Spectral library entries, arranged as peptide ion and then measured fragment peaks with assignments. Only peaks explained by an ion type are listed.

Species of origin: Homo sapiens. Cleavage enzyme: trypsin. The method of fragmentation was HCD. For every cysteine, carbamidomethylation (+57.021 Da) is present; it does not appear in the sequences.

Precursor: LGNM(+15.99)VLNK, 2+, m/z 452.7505
129.103 80 y1-H2O+
130.087 28 y1-NH3+
143.118 24 a2+
147.113 39 y1+
171.113 37 b2+
244.129 32 y2-NH3+
261.156 100 y2+
262.086 29 int(NM(+15.99))
285.156 21 b3+
319.108 31 int(GNM(+15.99))
360.196 12 int(M(+15.99)VL)
361.154 19 int(NM(+15.99)V)
374.240 73 y3+
418.175 13 int(GNM(+15.99)V)
432.190 12 b4+
467.262 19 b5-CH4SO+
473.310 45 y4+
503.265 15 a5+
514.234 20 b5-NH3+
531.260 14 b5+
556.346 18 y5-CH4SO+
620.345 19 y5+
670.389 30 y6-CH4SO+
727.411 88 y7-CH4SO+
734.389 22 y6+
774.385 13 y7-NH3+
791.409 70 y7+
Assignment confidence: 0.99